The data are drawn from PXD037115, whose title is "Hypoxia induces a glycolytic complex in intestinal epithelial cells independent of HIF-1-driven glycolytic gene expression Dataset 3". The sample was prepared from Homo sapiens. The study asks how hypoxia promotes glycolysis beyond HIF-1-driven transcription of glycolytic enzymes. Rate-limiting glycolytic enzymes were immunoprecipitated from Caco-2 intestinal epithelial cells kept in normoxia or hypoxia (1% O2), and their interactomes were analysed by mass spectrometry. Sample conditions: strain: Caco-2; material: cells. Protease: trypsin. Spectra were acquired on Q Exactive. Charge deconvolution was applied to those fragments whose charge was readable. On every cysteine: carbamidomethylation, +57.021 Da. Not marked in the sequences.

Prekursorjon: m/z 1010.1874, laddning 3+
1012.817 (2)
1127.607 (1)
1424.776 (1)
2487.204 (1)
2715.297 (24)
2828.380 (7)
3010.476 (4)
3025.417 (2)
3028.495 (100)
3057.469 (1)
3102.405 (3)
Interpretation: LSLPMQETQLCSTDSPLPLEKEEQVR [tentative, 60%]
Measured neutral mass: 3027.540 Da
Interpreted peaks: y9 at 1127.607, y12 at 1424.776, y21 at 2487.204, y23 at 2715.297, y24 at 2828.380, parent at 3028.495